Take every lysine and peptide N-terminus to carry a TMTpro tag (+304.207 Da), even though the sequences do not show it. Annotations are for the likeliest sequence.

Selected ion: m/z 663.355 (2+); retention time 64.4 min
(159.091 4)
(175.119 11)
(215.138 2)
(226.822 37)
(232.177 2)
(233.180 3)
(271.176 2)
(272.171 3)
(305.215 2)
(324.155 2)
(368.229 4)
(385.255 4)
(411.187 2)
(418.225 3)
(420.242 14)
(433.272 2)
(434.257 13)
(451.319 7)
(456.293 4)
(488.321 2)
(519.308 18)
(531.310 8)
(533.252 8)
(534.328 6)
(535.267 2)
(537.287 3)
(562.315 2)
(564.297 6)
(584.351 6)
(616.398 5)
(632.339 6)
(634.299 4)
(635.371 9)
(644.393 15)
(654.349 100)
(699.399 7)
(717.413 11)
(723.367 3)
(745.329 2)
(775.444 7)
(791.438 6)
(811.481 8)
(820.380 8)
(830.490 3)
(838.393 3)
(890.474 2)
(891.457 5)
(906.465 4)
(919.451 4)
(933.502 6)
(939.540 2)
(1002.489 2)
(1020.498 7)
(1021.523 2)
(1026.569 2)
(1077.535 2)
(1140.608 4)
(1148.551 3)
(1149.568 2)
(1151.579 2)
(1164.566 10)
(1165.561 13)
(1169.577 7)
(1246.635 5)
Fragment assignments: no assignments
Match: unknown
Precursor neutral mass: 1324.695 Da

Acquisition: The sample was digested using trypsin. Instrument = Orbitrap Fusion Lumos.